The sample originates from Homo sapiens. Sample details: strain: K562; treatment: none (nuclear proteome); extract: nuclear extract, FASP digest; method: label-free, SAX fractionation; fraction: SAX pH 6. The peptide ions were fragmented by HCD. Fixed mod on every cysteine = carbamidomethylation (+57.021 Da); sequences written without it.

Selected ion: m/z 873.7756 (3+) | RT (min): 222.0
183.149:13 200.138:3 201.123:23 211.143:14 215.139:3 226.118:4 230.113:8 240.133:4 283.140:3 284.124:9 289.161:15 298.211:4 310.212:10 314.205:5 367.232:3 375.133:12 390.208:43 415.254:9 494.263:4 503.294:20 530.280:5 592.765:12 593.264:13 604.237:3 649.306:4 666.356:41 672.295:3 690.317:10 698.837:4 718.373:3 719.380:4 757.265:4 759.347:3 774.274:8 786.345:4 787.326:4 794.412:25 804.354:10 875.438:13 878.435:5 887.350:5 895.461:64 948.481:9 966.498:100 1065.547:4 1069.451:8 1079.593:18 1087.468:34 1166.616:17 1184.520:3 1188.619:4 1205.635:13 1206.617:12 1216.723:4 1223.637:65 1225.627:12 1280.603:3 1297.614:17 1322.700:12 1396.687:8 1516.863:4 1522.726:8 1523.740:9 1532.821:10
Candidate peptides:
  SLLTDCNPADPLVGSIATQYLTNR, near certain
Precursor error: +1.5 ppm
Explained intensity: 83%
Protein's organism: Homo sapiens
Neutral mass: 2618.305 Da
Order not shown by the fragments: S1-L2, P8-D10, N23-R24
Peak identities:
183.149 13 internal PL-CO
200.138 3 unassigned
201.123 23 b2
211.143 14 internal PL
215.139 3 internal LT
226.118 4 unassigned
230.113 8 internal TQ
240.133 4 unassigned
283.140 3 internal NPA
284.124 9 internal PAD
289.161 15 y2
298.211 4 unassigned
310.212 10 internal PLV
314.205 5 b3
367.232 3 internal PLVG
375.133 12 unassigned
390.208 43 y3
415.254 9 b4
494.263 4 internal PADPL
503.294 20 y4
530.280 5 b5
592.765 12 unassigned
593.264 13 unassigned
604.237 3 unassigned
649.306 4 unassigned
666.356 41 y5
672.295 3 b6-H2O
690.317 10 b6
698.837 4 unassigned
718.373 3 unassigned
719.380 4 unassigned
757.265 4 unassigned
759.347 3 unassigned
774.274 8 unassigned
786.345 4 b7-H2O
787.326 4 b7-NH3
794.412 25 y6
804.354 10 b7
875.438 13 unassigned
878.435 5 y7-NH3
887.350 5 unassigned
895.461 64 y7
948.481 9 y8-H2O
966.498 100 y8
1065.547 4 unassigned
1069.451 8 b10-H2O
1079.593 18 y9
1087.468 34 b10
1166.616 17 y10
1184.520 3 b11
1188.619 4 unassigned
1205.635 13 y11-H2O
1206.617 12 y11-NH3
1216.723 4 unassigned
1223.637 65 y11
1225.627 12 unassigned
1280.603 3 unassigned
1297.614 17 b12
1322.700 12 y12
1396.687 8 b13
1516.863 4 unassigned
1522.726 8 b15-H2O
1523.740 9 b15-H2O isotope
1532.821 10 unassigned